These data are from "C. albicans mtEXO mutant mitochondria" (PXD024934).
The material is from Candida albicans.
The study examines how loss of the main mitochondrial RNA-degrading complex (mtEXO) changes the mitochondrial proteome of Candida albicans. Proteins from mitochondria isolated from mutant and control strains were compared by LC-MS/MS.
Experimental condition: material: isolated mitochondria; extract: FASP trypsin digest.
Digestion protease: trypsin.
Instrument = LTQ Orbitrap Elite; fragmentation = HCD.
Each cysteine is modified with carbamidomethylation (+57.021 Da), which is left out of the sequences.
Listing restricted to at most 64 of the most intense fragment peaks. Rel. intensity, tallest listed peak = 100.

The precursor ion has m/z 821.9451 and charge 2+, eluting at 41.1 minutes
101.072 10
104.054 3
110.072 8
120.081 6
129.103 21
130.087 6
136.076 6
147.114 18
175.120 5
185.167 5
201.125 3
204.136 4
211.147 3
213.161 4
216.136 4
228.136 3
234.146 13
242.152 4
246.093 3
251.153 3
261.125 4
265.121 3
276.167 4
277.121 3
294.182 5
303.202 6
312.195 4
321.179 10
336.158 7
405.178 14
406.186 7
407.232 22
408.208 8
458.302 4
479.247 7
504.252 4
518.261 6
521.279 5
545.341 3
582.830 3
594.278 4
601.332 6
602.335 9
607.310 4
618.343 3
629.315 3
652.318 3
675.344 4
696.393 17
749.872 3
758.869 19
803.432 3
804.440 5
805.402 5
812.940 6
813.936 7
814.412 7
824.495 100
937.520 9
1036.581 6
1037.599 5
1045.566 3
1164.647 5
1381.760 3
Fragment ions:
- 101.072: Q immonium
- 129.103: y1-H2O
- 130.087: y1-NH3
- 147.114: y1
- 185.167: a2
- 213.161: b2
- 216.136: y2-H2O
- 234.146: y2
- 321.179: y3
- 408.208: y4
- 479.247: y5
- 582.830: b10^2+
- 601.332: y11^2+
- 607.310: y6
- 618.343: b11^2+
- 812.940: precursor-H2O^2+
- 937.520: b8
- 1036.581: b9
- 1045.566: y10
- 1164.647: b10
Proposed peptide: VLNDRPIEVQASSSK
Estimated confidence: confident, 99%
Competing matches: n/a
Mass error: +4.3 ppm
Matched intensity: 30%
Bond coverage: 10 of 14
From protein: Nrp1p (NRP1, Q5A791)
Position in protein: 347-361
Species: Candida albicans